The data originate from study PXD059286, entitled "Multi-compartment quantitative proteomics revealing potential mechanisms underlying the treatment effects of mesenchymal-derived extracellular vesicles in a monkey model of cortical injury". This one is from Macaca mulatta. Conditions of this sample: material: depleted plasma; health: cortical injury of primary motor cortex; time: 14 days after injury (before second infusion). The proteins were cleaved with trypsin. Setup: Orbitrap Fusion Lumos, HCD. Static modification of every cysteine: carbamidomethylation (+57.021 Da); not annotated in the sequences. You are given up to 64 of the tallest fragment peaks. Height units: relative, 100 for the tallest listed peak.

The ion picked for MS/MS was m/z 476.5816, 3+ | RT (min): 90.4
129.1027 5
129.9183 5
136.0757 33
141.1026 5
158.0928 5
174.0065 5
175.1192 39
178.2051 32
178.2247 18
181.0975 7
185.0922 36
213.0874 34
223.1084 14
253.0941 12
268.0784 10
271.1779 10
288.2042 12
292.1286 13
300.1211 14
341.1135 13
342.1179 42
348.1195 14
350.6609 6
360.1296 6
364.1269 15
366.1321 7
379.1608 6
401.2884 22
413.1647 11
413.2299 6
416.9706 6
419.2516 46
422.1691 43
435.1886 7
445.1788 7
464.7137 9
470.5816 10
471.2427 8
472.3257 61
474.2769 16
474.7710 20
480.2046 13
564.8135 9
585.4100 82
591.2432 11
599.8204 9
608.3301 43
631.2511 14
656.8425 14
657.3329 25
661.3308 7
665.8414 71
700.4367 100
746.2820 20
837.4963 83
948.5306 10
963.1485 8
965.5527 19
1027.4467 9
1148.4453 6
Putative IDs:
  PDSYQHDLALLR	99%
Modified residues: none
Mass error: +1.7 ppm
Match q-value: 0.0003
Neutral mass: 1426.723 Da
Specificity: one end was not made by the enzyme
Residues whose order the peaks leave open: none
Fragment ions:
immonium Y 136.0757
y1-NH3 158.0928
y1 175.1192
a2 185.0922
b2 213.0874
int. HD 253.0941
y2-NH3 271.1779
y2 288.2042
int. YQ 292.1286
b3 300.1211
int. DSY-H2O 348.1195
int. DSY 366.1321
int. SYQ 379.1608
y3 401.2884
b7-H2O²⁺ 413.1647
y7²⁺ 419.2516
b7²⁺ 422.1691
prec-H2O³⁺ 470.5816
y4 472.3257
y8-H2O²⁺ 474.2769
y8-NH3²⁺ 474.7710
y9²⁺ 564.8135
y5 585.4100
b5 591.2432
y10-NH3²⁺ 599.8204
y10²⁺ 608.3301
y11-H2O²⁺ 656.8425
y11-NH3²⁺ 657.3329
y11²⁺ 665.8414
y6 700.4367
y7 837.4963
y8-NH3 948.5306
y8 965.5527
b9 1027.4467